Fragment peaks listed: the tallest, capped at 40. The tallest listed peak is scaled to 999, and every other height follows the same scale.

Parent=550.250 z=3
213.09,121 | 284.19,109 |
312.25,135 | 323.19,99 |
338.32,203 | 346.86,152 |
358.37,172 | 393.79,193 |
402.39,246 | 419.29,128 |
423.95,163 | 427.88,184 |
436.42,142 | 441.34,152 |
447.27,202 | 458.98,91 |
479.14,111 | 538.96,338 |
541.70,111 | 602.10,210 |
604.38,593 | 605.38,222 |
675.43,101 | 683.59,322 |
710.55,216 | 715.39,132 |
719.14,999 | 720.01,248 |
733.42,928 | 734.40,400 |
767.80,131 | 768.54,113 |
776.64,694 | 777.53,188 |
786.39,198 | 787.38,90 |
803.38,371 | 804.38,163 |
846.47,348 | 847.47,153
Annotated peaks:
ion	m/z
y2 +HR	312.25
y3 +E	441.34
y4 +Y	604.38
y5 +E	733.42
y6 +I	846.47
y6²⁺	423.95
y9²⁺ +NNQ	602.10
y10²⁺ +Y	683.59
y11²⁺ +A	719.14
y12²⁺ +D	776.64
b2 +PD	213.09
b3 +A	284.19
b4 +Y	447.27
b6 +NN	675.43
b6²⁺	338.32
b7 +Q	803.38
b7²⁺	402.39
b8²⁺ +I	458.98
y5-H2O	715.39
a4	419.29
y4 iso1	605.38
y5 iso1	734.40
b7 iso1	804.38
y6 iso1	847.47
Ranked matches:
- PDAYNNQIEYEHR | firm, 99%
Modifications: none
Calculated mass: 1647.7277 Da
Protein: Methylcytosine dioxygenase TET2 (TET2, Q6N021)
Observed mass: 1647.728 Da
Stretches of unproven order: H12-R13

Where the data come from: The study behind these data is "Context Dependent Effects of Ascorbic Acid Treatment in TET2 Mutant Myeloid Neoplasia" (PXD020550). Sample species: Homo sapiens. TET2 band excised from SDS-PAGE gel, destained, in-gel digested; LC-MS/MS on LTQ Orbitrap Elite; searched in Proteome Discoverer for lysine acetylation, label-free quantification of peptide peak areas. The protease here was trypsin. MS2 spectra: CID, acquired on LTQ Orbitrap Elite. Low-resolution MS/MS; allow 0.5 m/z on fragment masses.